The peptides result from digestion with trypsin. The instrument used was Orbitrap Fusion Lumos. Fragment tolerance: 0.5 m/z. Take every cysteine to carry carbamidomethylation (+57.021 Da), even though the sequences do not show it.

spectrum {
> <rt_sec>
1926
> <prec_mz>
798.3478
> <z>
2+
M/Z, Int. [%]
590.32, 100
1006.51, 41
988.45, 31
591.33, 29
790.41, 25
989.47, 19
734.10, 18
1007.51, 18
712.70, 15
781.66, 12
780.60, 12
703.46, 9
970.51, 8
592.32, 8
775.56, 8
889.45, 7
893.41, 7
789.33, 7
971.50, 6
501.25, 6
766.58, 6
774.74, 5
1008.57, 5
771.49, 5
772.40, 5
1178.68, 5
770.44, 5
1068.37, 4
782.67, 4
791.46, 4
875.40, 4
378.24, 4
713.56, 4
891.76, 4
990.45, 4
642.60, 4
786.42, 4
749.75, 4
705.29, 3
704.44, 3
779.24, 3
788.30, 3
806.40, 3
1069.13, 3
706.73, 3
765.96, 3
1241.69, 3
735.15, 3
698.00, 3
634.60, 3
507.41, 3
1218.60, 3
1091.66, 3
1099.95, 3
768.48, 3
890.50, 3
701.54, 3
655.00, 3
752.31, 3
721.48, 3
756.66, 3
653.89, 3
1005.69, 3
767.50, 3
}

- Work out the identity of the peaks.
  {"y3+": 378.24, "y5+": 590.32, "y6+": 703.46, "y7+": 790.41, "y8+": 889.45, "y10+": 1091.66, "y11+": 1178.68, "y12++": 653.89, "b6+": 592.32, "b8+": 806.40, "b9+": 893.41, "b10+": 1006.51, "b12+": 1218.60, "b8-H2O+": 788.30, "b9-H2O+": 875.40, "b10-H2O+": 988.45, "y5+ iso1": 591.33, "y6+ iso1": 704.44, "y7+ iso1": 791.46, "y8+ iso1": 890.50, "b10+ iso1": 1007.51}

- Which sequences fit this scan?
  * DSSQSSDVSLPDCKA (confidence 0.99)

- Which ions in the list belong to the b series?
  b6, b8, b9, b10 and b12.